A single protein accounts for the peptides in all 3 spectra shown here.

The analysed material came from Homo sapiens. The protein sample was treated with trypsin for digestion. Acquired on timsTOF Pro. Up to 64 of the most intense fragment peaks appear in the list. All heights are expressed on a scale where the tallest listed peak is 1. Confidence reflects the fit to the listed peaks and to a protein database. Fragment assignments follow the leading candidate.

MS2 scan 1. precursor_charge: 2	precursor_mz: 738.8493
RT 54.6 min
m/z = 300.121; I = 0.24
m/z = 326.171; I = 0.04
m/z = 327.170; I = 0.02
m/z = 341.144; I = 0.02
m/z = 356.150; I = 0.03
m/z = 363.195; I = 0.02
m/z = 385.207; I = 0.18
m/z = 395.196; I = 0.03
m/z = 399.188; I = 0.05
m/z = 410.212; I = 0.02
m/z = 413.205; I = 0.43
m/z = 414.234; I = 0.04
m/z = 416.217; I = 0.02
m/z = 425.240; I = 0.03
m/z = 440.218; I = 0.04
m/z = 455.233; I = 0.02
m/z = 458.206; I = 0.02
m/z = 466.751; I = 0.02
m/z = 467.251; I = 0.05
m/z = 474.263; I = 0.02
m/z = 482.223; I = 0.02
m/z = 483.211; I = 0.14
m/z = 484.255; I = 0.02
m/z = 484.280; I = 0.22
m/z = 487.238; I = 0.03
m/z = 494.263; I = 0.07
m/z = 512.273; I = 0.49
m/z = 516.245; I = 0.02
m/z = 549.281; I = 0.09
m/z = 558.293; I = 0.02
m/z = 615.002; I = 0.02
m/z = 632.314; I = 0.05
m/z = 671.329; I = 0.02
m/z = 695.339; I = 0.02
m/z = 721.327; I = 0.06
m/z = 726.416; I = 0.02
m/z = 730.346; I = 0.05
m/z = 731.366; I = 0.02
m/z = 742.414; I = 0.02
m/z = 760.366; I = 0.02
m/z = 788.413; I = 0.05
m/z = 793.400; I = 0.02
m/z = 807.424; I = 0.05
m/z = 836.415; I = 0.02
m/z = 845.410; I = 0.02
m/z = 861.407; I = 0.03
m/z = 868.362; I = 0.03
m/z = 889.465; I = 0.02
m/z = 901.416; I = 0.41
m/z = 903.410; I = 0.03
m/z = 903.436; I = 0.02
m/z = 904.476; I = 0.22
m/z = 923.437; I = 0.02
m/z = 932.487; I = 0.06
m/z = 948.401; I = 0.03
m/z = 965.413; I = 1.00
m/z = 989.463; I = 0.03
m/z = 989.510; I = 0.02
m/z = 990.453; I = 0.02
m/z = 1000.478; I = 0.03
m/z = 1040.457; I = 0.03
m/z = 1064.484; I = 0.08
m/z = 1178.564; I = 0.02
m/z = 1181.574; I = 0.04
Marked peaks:
b3	300.121
int. PDL	326.171
y3	363.195
a4	385.207
b4-H2O	395.196
b4	413.205
int. PDLV	425.240
y8²⁺	483.211
a5	484.280
b5-H2O	494.263
b5	512.273
y4	549.281
y6	721.327
y7	868.362
y8-CH4SO	901.416
y8-NH3	948.401
y8	965.413
y9	1064.484
Best hit: SPDLVPM[Oxidation]GDWTSR
Certainty: confident, 98%
Lower-ranked matches: -

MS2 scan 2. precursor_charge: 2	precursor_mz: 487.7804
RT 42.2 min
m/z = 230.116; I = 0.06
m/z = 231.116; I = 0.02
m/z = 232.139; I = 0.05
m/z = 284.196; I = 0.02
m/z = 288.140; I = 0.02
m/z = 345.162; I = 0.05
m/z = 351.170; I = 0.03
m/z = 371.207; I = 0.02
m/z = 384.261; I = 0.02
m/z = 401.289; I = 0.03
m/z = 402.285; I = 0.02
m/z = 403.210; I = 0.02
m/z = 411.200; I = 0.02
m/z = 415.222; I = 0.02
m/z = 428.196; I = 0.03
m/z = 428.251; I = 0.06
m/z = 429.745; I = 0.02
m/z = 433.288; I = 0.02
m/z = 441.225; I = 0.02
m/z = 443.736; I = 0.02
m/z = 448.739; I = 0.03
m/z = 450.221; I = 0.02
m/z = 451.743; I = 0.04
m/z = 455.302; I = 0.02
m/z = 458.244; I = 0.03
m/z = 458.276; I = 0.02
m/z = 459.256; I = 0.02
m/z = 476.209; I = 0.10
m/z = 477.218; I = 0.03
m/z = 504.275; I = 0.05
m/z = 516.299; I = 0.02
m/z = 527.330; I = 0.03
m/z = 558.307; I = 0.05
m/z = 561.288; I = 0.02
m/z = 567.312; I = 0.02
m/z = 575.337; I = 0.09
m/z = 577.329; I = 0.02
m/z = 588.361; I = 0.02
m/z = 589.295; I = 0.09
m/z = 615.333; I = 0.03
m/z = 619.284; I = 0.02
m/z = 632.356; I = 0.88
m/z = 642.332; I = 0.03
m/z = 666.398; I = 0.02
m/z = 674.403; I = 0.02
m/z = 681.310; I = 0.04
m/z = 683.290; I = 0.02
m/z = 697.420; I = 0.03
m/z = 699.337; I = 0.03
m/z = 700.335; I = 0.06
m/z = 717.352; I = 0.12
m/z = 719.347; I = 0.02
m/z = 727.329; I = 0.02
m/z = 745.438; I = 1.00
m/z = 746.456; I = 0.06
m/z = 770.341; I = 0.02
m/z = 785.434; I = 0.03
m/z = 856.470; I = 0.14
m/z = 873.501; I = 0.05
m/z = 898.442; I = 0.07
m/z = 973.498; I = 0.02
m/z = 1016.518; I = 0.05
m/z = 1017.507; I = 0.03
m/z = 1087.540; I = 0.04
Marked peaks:
b2	230.116
int. C[Propionamide]L	288.140
int. IGC[Propionamide]	345.162
y3-NH3	384.261
y3	401.289
int. IGC[Propionamide]L	458.244
y4-NH3	558.307
y4	575.337
y5-NH3	615.333
y5	632.356
y6	745.438
y7-NH3	856.470
y7	873.501
Best hit: TQIGC[Propionamide]LLR
Certainty: confident, 99%
Lower-ranked matches: -

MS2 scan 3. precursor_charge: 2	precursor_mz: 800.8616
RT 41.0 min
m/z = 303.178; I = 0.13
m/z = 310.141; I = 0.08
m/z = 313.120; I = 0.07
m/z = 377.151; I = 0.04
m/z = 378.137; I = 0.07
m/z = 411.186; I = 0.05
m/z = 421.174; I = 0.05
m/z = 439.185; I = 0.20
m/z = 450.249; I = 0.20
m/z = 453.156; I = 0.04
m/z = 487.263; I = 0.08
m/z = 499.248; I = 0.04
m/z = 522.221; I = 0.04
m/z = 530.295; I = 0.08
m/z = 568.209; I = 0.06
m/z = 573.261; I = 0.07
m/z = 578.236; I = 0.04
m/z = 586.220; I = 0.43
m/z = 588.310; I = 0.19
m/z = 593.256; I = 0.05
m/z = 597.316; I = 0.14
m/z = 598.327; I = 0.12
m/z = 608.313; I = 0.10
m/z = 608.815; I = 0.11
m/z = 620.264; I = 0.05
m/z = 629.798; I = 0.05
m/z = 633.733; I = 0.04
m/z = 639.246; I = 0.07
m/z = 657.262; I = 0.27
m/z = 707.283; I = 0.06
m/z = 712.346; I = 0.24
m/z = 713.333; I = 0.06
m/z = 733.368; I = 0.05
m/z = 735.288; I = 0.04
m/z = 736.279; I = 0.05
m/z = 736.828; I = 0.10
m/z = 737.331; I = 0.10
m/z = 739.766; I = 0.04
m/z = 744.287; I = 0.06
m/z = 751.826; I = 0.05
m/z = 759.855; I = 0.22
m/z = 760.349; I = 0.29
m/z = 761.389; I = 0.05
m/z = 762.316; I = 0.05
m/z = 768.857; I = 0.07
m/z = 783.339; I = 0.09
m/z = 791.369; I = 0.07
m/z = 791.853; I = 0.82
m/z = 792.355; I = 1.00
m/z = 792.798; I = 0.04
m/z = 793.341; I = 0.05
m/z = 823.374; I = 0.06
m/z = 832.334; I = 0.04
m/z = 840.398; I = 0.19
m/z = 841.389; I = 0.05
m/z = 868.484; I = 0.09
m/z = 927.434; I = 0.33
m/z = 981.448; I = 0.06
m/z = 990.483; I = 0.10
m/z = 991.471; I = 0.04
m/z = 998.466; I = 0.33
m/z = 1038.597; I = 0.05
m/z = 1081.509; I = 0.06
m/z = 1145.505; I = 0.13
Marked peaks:
y2	303.178
b3-NH3	310.141
int. TEM[Oxidation]	378.137
b4-NH3	439.185
y3	450.249
y9²⁺	573.261
b5-NH3	586.220
y4	597.316
b6-NH3	657.262
y5	712.346
y12²⁺	736.828
y12²⁺ M+1	737.331
b7-NH3	744.287
parent-CH4SO²⁺	768.857
parent-H2O²⁺	791.853
parent-NH3²⁺	792.355
y6-NH3	823.374
y6	840.398
y7	927.434
y8-NH3	981.448
y8	998.466
y9-CH4SO	1081.509
y9	1145.505
Best hit: QPTEM[Oxidation]ASQDFFQR
Certainty: confident, 99%
Lower-ranked matches: -

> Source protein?
AP-2 complex subunit alpha-2 (AP2A2, O94973).

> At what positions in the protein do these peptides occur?
SPDLVPMGDWTSR (179-191), QPTEMASQDFFQR (828-840), TQIGCLLR (899-906).

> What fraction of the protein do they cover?
Sequence coverage: 34/939 residues, 4%.